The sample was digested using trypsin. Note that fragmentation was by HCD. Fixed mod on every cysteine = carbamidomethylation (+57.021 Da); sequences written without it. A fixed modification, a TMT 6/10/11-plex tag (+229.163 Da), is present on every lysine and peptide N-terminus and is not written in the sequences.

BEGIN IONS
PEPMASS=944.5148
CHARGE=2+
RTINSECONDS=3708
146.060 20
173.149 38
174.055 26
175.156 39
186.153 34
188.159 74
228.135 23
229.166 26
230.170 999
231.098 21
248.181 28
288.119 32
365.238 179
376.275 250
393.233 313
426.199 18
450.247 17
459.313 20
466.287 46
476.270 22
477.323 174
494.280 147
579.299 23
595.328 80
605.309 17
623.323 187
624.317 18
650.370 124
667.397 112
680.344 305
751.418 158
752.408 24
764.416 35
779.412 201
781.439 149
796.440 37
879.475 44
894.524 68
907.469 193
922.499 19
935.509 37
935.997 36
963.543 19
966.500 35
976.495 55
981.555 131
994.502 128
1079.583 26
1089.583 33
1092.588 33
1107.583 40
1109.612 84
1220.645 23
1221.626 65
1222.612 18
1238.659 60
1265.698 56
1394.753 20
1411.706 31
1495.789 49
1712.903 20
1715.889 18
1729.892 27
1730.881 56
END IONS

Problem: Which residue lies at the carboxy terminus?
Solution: Lysine [K].

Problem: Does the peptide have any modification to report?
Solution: Yes, this peptide carries oxidation to kynurenine on W10.

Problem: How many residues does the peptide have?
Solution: Number of residues: 12.

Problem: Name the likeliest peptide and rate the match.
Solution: YTEGVQSLNW(+3.99)TK (0.90)

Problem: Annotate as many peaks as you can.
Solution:
internal VQ 228.14
intact tag 230.17
internal TE 231.10
internal TEG 288.12
a1 365.24
y1 376.28
b1 393.23
y2-H2O 459.31
a2 466.29
b2-H2O 476.27
y2 477.32
b2 494.28
a3 595.33
b3-H2O 605.31
b3 623.32
y3-NH3 650.37
y3 667.40
b4 680.34
a5 751.42
y4-NH3 764.42
b5 779.41
y4 781.44
a6 879.48
y5 894.52
b6 907.47
prec-H2O++ 935.51
prec-NH3++ 936.00
y6-H2O 963.54
b7-H2O 976.50
y6 981.56
b7 994.50
b8-H2O 1089.58
y7-NH3 1092.59
b8 1107.58
y7 1109.61
b9 1221.63
y9 1265.70
y10 1394.75
b10 1411.71
y11 1495.79

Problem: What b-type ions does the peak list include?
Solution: b1, b2, b3, b4, b5, b6, b7, b8, b9 and b10.

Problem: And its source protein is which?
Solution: FACT complex subunit SPT16 (SUPT16H, Q9Y5B9, Homo sapiens), residues 893 to 904; it is shared, with other genes numbering 2.